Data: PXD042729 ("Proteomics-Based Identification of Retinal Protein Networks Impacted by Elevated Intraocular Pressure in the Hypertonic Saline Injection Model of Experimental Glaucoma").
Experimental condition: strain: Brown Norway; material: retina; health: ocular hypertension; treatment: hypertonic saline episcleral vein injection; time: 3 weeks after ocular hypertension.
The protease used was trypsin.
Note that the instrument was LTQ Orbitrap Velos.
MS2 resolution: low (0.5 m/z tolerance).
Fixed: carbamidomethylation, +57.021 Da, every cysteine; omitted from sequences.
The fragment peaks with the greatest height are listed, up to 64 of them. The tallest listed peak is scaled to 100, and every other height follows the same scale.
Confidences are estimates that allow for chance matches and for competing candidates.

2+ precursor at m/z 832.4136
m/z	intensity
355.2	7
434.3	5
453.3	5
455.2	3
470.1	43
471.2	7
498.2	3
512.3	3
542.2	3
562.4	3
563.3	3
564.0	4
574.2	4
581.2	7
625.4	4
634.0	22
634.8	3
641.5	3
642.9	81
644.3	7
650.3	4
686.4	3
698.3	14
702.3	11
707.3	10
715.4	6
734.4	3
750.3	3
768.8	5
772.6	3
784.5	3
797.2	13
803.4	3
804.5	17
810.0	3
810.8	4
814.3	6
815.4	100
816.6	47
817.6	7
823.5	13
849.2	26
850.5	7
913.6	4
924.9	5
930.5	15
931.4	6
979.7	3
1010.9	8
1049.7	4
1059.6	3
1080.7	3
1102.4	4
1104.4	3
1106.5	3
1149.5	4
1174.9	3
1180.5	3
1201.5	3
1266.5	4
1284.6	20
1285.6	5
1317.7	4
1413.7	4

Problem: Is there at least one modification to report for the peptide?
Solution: No reportable modification.

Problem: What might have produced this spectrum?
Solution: {"SYEPQEDPGVKSVTK": "99%"}

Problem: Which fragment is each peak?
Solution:
- 434.3: y4
- 562.4: y5
- 634.0: y12-H2O++
- 642.9: y12++
- 698.3: y13-H2O++
- 707.3: y13++
- 734.4: b6
- 815.4: y8
- 816.6: y8 13C
- 823.5: precursor-H2O++
- 849.2: b7
- 930.5: y9
- 931.4: y9 13C
- 1059.6: y10
- 1102.4: b10
- 1284.6: y12
- 1285.6: y12 13C
- 1317.7: b12
- 1413.7: y13

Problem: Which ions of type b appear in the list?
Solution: b6, b7, b10 and b12.

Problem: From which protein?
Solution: Transaldolase (Taldo1, Q9EQS0), residues 205 to 219.

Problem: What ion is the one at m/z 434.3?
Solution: m/z 434.3 is due to y4, that is, the last 4 residues (SVTK), charge 1+.

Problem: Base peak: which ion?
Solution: The peak at m/z 815.4 is assigned to y8, which represents the last 8 residues (PGVKSVTK), charge 1+.